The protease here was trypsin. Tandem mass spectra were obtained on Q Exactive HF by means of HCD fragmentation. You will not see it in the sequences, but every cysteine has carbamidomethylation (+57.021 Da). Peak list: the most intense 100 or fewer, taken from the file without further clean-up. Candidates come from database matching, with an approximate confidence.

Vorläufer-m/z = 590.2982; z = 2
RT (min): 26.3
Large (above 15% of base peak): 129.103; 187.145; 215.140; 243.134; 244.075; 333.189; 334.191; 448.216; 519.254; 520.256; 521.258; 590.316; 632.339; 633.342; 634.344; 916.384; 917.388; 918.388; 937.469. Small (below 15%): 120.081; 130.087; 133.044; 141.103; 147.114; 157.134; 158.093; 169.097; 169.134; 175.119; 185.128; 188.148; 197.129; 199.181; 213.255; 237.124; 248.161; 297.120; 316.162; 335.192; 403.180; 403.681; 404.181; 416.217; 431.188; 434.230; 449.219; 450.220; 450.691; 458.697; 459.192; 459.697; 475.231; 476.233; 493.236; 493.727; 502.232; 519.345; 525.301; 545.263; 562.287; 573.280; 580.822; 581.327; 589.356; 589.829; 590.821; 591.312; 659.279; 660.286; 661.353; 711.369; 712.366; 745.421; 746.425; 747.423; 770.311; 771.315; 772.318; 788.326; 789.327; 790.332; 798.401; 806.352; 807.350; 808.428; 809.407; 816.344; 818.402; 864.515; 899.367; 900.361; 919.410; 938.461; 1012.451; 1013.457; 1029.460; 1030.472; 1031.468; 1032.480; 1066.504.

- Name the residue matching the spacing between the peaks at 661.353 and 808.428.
  The distance between the peaks is 147.075, which fits the residue mass of phenylalanine (F), 147.068.

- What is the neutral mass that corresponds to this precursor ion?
  1178.582 Da. Working: subtract the proton mass 1.00728 from the m/z, then multiply by 2.

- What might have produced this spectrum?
  LEEFVQAESK
How sure: very high, 99%

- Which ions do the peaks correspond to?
  147.114 → y1
434.230 → y4
562.287 → y5
661.353 → y6
808.428 → y7
937.469 → y8
1066.504 → y9
243.134 → b2
519.254 → b4
129.103 → y1-18
130.087 → y1-17
416.217 → y4-18
545.263 → y5-17
215.140 → a2
120.081 → imm(F)
520.256 → b4 isotope
521.258 → b4 2nd isotope

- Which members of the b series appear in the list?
  b2 and b4.